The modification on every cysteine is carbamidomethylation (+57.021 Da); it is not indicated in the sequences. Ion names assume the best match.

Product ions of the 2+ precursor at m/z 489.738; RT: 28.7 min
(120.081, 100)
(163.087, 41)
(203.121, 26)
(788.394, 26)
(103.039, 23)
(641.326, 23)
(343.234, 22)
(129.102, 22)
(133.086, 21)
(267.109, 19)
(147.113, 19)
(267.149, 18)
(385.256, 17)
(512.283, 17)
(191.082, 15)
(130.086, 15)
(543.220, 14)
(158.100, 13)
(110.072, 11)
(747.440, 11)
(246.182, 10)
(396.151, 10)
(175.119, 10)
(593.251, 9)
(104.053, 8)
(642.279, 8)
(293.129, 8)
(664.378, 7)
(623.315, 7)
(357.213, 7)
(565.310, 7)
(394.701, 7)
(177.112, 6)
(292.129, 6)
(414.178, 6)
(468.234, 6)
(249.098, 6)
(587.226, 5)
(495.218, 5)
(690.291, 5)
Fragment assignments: 120.08 -> imm F; 163.09 -> a1; 788.39 -> y6; 641.33 -> y5; 129.10 -> y1-H2O; 267.11 -> EH internal; 147.11 -> y1; 512.28 -> y4; 191.08 -> b1; 130.09 -> y1-NH3; 543.22 -> FEHE internal; 110.07 -> imm H; 246.18 -> y2; 396.15 -> EHE internal; 623.32 -> y5-H2O; 357.21 -> y3-H2O; 394.70 -> y6 2+; 414.18 -> FEH internal; 249.10 -> EH-H2O internal; 495.22 -> EHEV internal
Shortlist:
* [Carbamyl]-FFEHEVK, 0.85
* anything else, 0.15
Mods: carbamylation on the N-terminus
Chemical formula: C46H63N11O13
Monoisotopic mass: 977.4607 Da
Explained intensity: 62%
Protein match: V-type proton ATPase subunit d 1 (Atp6v0d1, P51863)
Protein positions: 294-300
Precursor neutral mass: 977.461 Da
Residues whose order the peaks leave open: H4-E5

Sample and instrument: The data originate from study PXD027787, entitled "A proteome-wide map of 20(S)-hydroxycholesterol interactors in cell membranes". Origin (species): Mus musculus. Biotinylated probe pulldowns from NIH3T3 cell lysates; on-bead reduction, alkylation and trypsin digestion; C18 stage-tip desalting; TMT6/TMT10 labelling or label-free; Orbitrap Eclipse with real-time search and Q Exactive HF. Sample details: strain: NIH3T3; material: cell lysate; extract: biotinylated 20(S)-hydroxycholesterol probe pulldown. Protein digestion was performed with trypsin. These are HCD spectra.